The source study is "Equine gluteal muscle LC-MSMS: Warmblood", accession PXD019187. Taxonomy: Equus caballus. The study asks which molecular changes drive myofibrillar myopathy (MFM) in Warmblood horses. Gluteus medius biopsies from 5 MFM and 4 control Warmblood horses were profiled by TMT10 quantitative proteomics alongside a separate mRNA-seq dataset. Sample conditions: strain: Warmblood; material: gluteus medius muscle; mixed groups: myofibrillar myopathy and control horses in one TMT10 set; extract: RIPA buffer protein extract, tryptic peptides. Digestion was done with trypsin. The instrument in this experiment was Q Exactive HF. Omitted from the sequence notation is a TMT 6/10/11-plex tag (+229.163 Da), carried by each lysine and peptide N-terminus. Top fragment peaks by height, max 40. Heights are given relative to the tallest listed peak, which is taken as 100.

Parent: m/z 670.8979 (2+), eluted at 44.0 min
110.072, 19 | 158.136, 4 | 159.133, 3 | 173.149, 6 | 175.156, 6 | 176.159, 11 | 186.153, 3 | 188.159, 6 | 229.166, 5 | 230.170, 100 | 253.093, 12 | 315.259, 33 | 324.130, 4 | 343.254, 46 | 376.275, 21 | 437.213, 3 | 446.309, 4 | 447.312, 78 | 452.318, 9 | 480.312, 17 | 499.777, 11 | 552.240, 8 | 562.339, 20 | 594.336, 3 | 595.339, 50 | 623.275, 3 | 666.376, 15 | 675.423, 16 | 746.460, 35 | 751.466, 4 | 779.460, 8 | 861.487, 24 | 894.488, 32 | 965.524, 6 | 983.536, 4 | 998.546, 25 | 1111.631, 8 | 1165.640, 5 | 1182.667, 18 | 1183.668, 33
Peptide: LHDALDAK 99%
Calculated mass: 1339.7865 Da; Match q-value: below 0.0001; Neutral mass: 1339.781 Da; Order not shown by the fragments: none
Peak annotations: [(110.072, "imm. H"), (230.170, "whole tag"), (253.093, "internal-HD"), (315.259, "a1"), (324.130, "internal-HDA"), (343.254, "b1"), (376.275, "y1"), (437.213, "internal-HDAL"), (447.312, "y2"), (452.318, "a2"), (480.312, "b2"), (499.777, "y7++"), (562.339, "y3"), (595.339, "b3"), (666.376, "b4"), (675.423, "y4"), (746.460, "y5"), (751.466, "a5"), (779.460, "b5"), (861.487, "y6"), (894.488, "b6"), (965.524, "b7"), (998.546, "y7")]